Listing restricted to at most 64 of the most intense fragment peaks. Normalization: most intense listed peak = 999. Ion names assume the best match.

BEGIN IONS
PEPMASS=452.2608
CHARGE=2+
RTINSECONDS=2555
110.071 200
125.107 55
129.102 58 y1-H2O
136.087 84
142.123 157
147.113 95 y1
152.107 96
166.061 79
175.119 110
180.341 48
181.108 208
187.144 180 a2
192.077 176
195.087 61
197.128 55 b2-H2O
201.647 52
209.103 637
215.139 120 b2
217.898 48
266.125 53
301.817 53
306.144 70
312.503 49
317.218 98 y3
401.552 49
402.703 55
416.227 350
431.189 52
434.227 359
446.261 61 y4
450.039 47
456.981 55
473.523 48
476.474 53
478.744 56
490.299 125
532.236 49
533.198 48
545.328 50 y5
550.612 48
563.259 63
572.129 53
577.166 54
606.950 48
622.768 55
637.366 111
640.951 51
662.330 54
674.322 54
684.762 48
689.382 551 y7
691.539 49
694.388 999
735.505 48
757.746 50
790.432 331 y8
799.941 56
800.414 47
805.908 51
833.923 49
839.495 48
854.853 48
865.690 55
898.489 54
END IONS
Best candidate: LTGSVEGIK
Assignment confidence: almost certain, 99%
Modifications: none
Chemical formula: C39H70N10O14
Calculated monoisotopic mass: 902.5073 Da
Error: -0.3 ppm
Matched intensity: 22%
Bond coverage: 6 of 8
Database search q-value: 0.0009
From protein: Dynein gamma chain, flagellar outer arm (ODA2, Q39575)
Precursor neutral mass: 902.507 Da

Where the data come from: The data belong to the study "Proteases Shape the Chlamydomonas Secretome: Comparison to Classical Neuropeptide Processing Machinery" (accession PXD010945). Taxonomy: Chlamydomonas reinhardtii. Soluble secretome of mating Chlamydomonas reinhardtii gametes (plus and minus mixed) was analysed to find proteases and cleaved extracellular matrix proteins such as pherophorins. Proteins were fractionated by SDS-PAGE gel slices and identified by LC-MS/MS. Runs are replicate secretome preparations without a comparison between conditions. The sample: material: soluble secretome of mating gametes; extract: SDS-PAGE gel slice, tryptic digest. Peptides were generated by digestion with trypsin. Measured on Orbitrap Fusion.